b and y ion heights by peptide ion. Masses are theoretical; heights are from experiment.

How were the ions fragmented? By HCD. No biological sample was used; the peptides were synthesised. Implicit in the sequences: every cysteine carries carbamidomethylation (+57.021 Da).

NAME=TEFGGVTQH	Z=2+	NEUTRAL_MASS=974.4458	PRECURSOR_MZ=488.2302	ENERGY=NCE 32
# mz,Abund,ion
156.077,5498,y1
231.098,10000,b2
271.140,100,y5(2+)
284.135,1300,y2
299.651,200,y6(2+)
373.185,500,y7(2+)
378.166,300,b3
385.183,4299,y3
484.251,700,y4
541.273,2600,y5
598.294,7100,y6
745.363,8599,y7
874.405,300,y8

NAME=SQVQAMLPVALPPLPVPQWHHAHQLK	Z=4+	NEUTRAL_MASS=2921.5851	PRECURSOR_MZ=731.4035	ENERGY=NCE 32
# mz,Abund,ion
147.113,300,y1
216.098,1500,b2
260.197,200,y2
315.166,400,b3
367.209,100,y6(2+)
388.255,400,y3
435.738,100,y7(2+)
443.225,200,b4
493.265,200,y12(3+)
514.262,600,b5
525.314,600,y4
528.778,100,y8(2+)
563.311,200,y14(3+)
595.662,6602,y15(3+)
641.334,2700,y10(2+)
645.302,1100,b6
690.868,200,y11(2+)
733.410,700,y6
739.394,3401,y12(2+)
758.387,2700,b7
795.936,600,y13(2+)
844.463,1801,y14(2+)
855.439,300,b8
870.469,400,y7
892.989,10000,y15(2+)
949.531,200,y16(2+)
954.508,500,b9
985.050,200,y17(2+)
1025.545,1000,b10
1056.549,200,y8
1083.110,200,y19(2+)
1138.629,200,b11
1281.660,1200,y10
1477.781,800,y12
1784.971,100,y15

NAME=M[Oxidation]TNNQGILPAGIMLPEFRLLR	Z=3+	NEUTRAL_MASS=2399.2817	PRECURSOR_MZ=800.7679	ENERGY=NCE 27
# mz,Abund,ion
175.119,700,y1
249.090,1801,b2
288.203,200,y2
363.133,500,b3
465.780,500,y7(2+)
477.176,800,b4
522.322,100,y8(2+)
587.842,300,y9(2+)
605.235,1700,b5
644.384,200,y10(2+)
662.256,200,b6
672.895,400,y11(2+)
756.940,7700,y13(2+)
775.340,100,b7
813.482,6602,y14(2+)
870.024,2100,y15(2+)
888.424,200,b8
898.534,10000,y16(2+)
930.552,100,y7
962.564,2300,y17(2+)
1019.585,2500,y18(2+)
1076.607,2100,y19(2+)
1127.130,200,y20(2+)

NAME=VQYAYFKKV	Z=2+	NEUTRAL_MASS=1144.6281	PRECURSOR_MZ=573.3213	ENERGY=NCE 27
# mz,Abund,ion
228.134,7100,b2
246.181,1200,y2
374.276,700,y3
391.198,1000,b3
459.758,500,y7(2+)
462.235,500,b4
514.782,1700,b8(2+)
521.345,800,y4
523.787,2900,y8(2+)
625.298,300,b5
684.408,1400,y5
755.445,2400,y6
772.366,200,b6
918.508,10000,y7
1028.556,200,b8
1046.567,800,y8

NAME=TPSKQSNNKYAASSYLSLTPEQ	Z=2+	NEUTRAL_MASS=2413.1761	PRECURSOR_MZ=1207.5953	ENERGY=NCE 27
# mz,Abund,ion
147.076,577,y1
199.108,385,b2
276.119,385,y2
373.172,10000,y3
414.235,192,b4
474.219,2693,y4
674.336,577,y6
787.420,385,y7
814.389,385,b15(2+)
857.411,192,b8
870.931,577,b16(2+)
914.447,577,b17(2+)
950.483,192,y8
970.989,1346,b18(2+)
985.506,385,b9
1021.513,5576,b19(2+)
1134.561,1154,b21(2+)
1148.569,385,b10
1219.607,577,b11
1290.644,769,b12
1377.676,192,b13
1627.771,385,b15
1740.855,577,b16
1827.887,192,b17
1940.971,577,b18

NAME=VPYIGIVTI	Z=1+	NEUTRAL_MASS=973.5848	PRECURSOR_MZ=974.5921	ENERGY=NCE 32
# mz,Abund,ion
197.128,5825,b2
233.150,1140,y2
332.218,253,y3
360.192,10000,b3
473.276,3545,b4
530.297,8354,b5
643.381,9873,b6
742.450,2786,b7
843.497,380,b8
875.524,506,y8

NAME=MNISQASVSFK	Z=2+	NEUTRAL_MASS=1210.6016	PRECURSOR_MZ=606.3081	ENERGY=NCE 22
# mz,Abund,ion
147.113,300,y1
246.091,8501,b2
294.181,400,y2
359.175,3301,b3
381.213,1600,y3
427.224,100,y8(2+)
446.207,900,b4
480.282,400,y4
483.766,900,y9(2+)
540.788,800,y10(2+)
567.314,1500,y5
574.265,400,b5
638.351,2600,y6
645.302,500,b6
732.334,200,b7
766.409,2500,y7
831.403,300,b8
853.441,10000,y8
966.525,5400,y9
1080.568,1500,y10

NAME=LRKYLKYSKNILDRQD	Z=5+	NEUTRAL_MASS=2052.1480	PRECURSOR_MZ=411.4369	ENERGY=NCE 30
# mz,Abund,ion
134.045,700,y1
281.179,600,b4(2+)
398.287,1000,b3
401.769,2200,b6(2+)
418.204,2800,y3
432.259,3701,b10(3+)
469.954,1700,b11(3+)
483.300,1000,b7(2+)
526.816,400,b8(2+)
533.231,10000,y4
590.864,3401,b9(2+)
646.315,1200,y5
647.885,2700,b10(2+)
674.435,1100,b5
802.530,400,b6